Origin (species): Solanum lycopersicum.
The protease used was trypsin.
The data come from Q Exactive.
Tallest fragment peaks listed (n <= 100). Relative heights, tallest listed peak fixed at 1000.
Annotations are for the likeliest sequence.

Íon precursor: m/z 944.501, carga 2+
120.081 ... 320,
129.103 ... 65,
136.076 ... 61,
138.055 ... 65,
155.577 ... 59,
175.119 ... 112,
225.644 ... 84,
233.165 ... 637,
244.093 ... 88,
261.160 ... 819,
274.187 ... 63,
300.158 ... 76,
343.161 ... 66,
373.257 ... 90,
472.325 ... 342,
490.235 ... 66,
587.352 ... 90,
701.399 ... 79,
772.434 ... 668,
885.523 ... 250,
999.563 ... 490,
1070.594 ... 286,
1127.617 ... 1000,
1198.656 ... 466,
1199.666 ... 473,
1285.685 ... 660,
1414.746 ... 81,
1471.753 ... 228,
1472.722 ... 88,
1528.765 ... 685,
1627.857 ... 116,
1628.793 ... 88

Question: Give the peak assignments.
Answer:
175.119 y1 +R
274.187 y2 +V
373.257 y3 +V
472.325 y4 +V
587.352 y5 +D
701.399 y6 +N
772.434 y7 +A
885.523 y8 +I
999.563 y9 +N
1070.594 y10 +A
1127.617 y11 +G
1198.656 y12 +A
1285.685 y13 +S
1414.746 y14 +E
1471.753 y15 +G
1528.765 y16 +G
1627.857 y17 +V
261.160 b2 +LF
233.165 a2
244.093 internal GGE
343.161 internal VGGE
120.081 imm. F
1199.666 y12 13C

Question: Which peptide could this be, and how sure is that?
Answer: LFVGGESAGANIANDVVVR [99%]

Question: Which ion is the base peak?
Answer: For m/z 1127.617, the assignment is y11: the last 11 residues (GANIANDVVVR), charge 1+.

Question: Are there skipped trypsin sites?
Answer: It has none.

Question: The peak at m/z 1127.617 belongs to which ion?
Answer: What appears at m/z 1127.617 is y11, namely the last 11 residues (GANIANDVVVR), charge 1+.